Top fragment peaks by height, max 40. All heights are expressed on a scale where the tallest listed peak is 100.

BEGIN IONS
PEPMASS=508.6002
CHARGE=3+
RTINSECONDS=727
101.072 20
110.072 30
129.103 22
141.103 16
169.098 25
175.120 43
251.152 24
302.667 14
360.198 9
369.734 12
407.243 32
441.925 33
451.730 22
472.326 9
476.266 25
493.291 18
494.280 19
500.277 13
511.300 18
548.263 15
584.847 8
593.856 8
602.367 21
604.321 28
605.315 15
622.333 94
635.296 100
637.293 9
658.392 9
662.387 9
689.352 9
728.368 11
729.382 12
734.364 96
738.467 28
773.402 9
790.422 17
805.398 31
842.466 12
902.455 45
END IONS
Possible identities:
* HLGVSQPAVSNQMR: 99%
Mods: none; Precursor mass error: +7.4 ppm; Matched intensity: 72%; Bond coverage: 9 of 13; Protein match: Transcription regulator HTH, LysR (DEACI_1906, A0A8S0WFQ0); Neutral mass: 1522.779 Da; Stretches of unproven order: H1-L2, G3-V4, N11-M13
Annotated peaks: y5 at 635.296; y6 at 734.364; b6 at 622.333; y8 at 902.455; y1 at 175.120; b4 at 407.243; y7 at 805.398; Imm-H at 110.072; b6-H2O at 604.321; int(PA) at 169.098; b5-H2O at 476.266; b2 at 251.152; y8++ at 451.730; Imm-Q at 101.072; b5 at 494.280; b8 at 790.422; int(PA-CO) at 141.103; y4 at 548.263; b6-H2O++ at 302.667; b8-NH3 at 773.402; b7++ at 360.198

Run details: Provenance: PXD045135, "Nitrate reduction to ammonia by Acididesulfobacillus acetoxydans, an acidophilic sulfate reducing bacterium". The sample analysed here came from Acididesulfobacillus acetoxydans. Conditions of this sample: strain: DSM 29876; material: cells; medium: anoxic basal medium with glycerol and yeast extract; time: mid-exponential phase; treatment: sulfate as electron acceptor (20 mM sulfate). Digested with trypsin. Which instrument and fragmentation? Orbitrap Exploris 480 and HCD.